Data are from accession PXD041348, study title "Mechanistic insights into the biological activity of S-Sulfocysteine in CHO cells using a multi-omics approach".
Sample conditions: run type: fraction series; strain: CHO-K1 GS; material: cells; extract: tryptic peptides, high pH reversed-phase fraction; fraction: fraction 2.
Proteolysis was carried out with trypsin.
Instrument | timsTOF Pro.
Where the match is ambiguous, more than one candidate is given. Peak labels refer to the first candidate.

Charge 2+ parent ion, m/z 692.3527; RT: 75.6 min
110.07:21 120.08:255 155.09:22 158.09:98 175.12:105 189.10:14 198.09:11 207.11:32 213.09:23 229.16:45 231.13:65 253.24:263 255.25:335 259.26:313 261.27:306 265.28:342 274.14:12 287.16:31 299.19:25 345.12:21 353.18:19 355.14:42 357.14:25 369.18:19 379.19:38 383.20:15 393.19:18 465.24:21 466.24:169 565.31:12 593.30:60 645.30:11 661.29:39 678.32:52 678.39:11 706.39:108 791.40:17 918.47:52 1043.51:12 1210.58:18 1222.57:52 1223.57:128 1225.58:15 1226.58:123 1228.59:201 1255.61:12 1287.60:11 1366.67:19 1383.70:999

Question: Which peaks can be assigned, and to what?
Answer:
ion	m/z
y1	175.12
y4	466.24
y6	678.32
y7	791.40
b1	465.24
b2	593.30
b3	706.39
b5	918.47
y1-NH3	158.09
y6-NH3	661.29
a2	565.31
a3	678.39
precursor	1383.70
int PDGS	357.14
Imm-F	120.08

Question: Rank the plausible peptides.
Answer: [TMTpro]-C[Carbamidomethyl]QLPDGSFR, probability 0.99

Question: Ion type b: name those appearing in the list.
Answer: b1, b2, b3 and b5.